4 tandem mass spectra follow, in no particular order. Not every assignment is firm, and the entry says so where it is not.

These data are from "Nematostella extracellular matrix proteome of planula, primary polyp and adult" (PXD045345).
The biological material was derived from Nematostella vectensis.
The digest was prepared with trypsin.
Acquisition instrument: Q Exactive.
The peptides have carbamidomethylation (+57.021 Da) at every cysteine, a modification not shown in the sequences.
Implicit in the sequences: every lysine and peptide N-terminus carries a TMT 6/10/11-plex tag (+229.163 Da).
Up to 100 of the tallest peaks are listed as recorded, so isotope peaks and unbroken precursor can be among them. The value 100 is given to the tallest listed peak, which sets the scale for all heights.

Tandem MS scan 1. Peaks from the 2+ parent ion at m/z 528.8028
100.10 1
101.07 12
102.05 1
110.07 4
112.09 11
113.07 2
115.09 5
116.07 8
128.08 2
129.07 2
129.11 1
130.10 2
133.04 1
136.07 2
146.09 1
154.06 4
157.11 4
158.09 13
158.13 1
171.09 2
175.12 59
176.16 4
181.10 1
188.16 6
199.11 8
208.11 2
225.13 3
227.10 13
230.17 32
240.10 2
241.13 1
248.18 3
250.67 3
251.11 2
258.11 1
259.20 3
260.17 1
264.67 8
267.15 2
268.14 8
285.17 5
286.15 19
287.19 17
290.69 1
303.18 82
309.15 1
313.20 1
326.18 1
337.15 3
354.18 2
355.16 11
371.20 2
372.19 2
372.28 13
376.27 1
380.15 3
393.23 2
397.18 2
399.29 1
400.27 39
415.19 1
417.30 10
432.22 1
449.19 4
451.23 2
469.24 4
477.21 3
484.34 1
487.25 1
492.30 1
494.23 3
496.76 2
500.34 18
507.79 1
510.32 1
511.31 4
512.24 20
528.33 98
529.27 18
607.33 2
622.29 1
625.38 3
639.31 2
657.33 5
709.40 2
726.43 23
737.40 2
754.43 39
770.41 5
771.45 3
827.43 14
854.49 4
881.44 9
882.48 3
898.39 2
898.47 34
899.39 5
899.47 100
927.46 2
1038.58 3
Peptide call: GLQPEQR
Confidence: 0.50
Other candidates: other, probability 0.50
Explained peaks:
303.18 → y2
175.12 → y1
754.43 → b5
400.27 → b2
230.17 → tag ion
726.43 → a5
512.24 → y4-NH3
286.15 → y2-NH3
500.34 → a3
287.19 → b1
372.28 → a2
227.10 → int(PE)
158.09 → y1-NH3
101.07 → immonium Q
112.09 → immonium R-NH3
355.16 → int(QPE)
199.11 → int(PE-CO)
770.41 → y6
657.33 → y5
285.17 → y2-H2O
511.31 → b3-NH3
157.11 → y1-H2O
854.49 → a6
259.20 → a1
882.48 → b6
625.38 → b4
337.15 → int(QPE-H2O)
737.40 → b5-NH3
240.10 → int(EQ-H2O)
639.31 → y5-H2O
432.22 → y3
510.32 → b3-H2O
258.11 → int(EQ)
415.19 → y3-NH3
129.11 → immonium R
102.05 → immonium E

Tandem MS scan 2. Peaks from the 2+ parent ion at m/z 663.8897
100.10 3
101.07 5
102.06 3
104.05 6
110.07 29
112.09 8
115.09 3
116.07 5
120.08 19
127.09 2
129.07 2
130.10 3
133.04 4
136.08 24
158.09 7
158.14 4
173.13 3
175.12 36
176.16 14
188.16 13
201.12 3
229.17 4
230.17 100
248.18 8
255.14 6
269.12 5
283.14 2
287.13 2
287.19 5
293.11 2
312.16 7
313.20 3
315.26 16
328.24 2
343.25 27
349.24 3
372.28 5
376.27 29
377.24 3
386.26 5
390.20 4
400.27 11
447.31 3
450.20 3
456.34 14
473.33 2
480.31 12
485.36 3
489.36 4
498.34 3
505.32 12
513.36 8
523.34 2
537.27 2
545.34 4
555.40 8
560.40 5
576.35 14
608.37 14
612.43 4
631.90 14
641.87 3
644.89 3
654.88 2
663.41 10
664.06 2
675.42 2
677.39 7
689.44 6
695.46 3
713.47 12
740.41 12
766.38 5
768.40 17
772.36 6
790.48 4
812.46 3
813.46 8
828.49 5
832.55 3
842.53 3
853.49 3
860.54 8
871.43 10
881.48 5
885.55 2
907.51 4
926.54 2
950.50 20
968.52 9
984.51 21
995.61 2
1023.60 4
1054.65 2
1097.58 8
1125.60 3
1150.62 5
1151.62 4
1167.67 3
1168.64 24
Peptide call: IIVGTFYER
Confidence: 0.90
Chemical formula: C60[13C]4H100N13[15N]O16; Mass error: +7.7 ppm; Share of listed intensity explained: 42%; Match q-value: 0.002; Order not shown by the fragments: none
Explained peaks:
230.17 → tag ion
175.12 → y1
343.25 → b1
136.08 → immonium Y
984.51 → y8
120.08 → immonium F
315.26 → a1
456.34 → b2
713.47 → b5
871.43 → y7
112.09 → immonium R-NH3
860.54 → b6
555.40 → b3
158.09 → y1-NH3
772.36 → y6
612.43 → b4
1023.60 → b7
695.46 → b5-H2O
842.53 → b6-H2O
102.06 → immonium E
450.20 → y3-NH3
832.55 → a6
654.88 → p-H2O(2+)
287.13 → y2-NH3
995.61 → a7

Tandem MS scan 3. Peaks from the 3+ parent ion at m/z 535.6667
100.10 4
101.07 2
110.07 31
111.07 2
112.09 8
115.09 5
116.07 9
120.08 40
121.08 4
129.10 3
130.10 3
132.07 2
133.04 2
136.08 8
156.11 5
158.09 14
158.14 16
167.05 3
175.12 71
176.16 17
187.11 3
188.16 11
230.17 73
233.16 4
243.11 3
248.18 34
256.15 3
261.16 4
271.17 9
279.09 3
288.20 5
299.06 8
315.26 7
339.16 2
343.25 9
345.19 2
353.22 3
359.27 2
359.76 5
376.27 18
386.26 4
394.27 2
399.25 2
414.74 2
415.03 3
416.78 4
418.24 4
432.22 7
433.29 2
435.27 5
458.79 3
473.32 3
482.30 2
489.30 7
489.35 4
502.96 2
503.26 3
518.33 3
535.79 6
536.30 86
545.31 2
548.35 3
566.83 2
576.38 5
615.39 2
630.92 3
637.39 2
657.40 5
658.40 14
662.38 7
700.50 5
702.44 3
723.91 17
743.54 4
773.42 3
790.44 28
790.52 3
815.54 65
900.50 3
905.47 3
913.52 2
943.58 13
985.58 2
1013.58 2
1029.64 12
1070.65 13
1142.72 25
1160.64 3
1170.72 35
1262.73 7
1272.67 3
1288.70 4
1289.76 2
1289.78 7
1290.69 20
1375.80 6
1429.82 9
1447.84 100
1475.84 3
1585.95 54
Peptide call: IKDQNLFLR
Confidence: 0.98
Chemical formula: C68[13C]8H127N17[15N]2O18; Mass error: -2.0 ppm; Share of listed intensity explained: 40%; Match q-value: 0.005; Protein's organism: Nematostella vectensis; Order not shown by the fragments: none
Explained peaks:
230.17 → tag ion
175.12 → y1
815.54 → b3
120.08 → immonium F
1170.72 → b6
790.44 → y6
1142.72 → a6
158.09 → y1-NH3
943.58 → b4
343.25 → b1
271.17 → y2-NH3
112.09 → immonium R-NH3
1262.73 → y8
315.26 → a1
662.38 → y5
700.50 → b2
435.27 → y3
288.20 → y2
121.08 → immonium F M+1
418.24 → y3-NH3
773.42 → y6-NH3
548.35 → y4
905.47 → y7
503.26 → int(QNLF)
101.07 → immonium Q

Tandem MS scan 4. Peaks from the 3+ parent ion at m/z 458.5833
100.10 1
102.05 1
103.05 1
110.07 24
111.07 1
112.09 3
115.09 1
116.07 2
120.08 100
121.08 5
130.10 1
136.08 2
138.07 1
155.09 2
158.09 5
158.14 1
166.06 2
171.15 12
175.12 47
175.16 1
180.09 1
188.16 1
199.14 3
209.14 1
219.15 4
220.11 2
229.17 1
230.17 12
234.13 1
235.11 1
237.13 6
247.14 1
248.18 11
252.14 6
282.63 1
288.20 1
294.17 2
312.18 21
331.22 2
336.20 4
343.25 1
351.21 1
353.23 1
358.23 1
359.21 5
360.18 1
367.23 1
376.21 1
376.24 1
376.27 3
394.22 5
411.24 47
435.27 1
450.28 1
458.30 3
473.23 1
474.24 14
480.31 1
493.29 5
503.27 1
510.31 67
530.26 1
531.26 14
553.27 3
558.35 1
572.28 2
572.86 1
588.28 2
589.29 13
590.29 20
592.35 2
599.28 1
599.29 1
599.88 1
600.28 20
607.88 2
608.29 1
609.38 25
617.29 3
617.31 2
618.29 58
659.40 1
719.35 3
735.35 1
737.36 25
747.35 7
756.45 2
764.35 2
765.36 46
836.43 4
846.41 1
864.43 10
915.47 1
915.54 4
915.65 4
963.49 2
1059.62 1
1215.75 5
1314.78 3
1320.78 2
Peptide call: EDGSFVVVHR
Confidence: 0.99
Chemical formula: C58[13C]4H97N16[15N]O18; Mass error: -1.6 ppm; Share of listed intensity explained: 85%; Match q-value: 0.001; Order not shown by the fragments: none
Explained peaks:
120.08 → immonium F
510.31 → y4
618.29 → b4
175.12 → y1
411.24 → y3
765.36 → b5
737.36 → a5
609.38 → y5
110.07 → immonium H
312.18 → y2
590.29 → a4
600.28 → b4-H2O
531.26 → b3
474.24 → b2
230.17 → tag ion
171.15 → int(VV-CO)
864.43 → b6
747.35 → b5-H2O
237.13 → int(VH)
493.29 → y4-NH3
121.08 → immonium F M+1
359.21 → b1
158.09 → y1-NH3
394.22 → y3-NH3
336.20 → int(VVH)
219.15 → int(FV-CO)
836.43 → a6
199.14 → int(VV)
112.09 → immonium R-NH3
756.45 → y6
294.17 → y2-H2O
592.35 → y5-NH3
963.49 → b7
331.22 → a1
111.07 → immonium H M+1
209.14 → int(VH-CO)
846.41 → b6-H2O
247.14 → int(FV)
435.27 → int(VVVH)
503.27 → a3
102.05 → immonium E
235.11 → int(SF)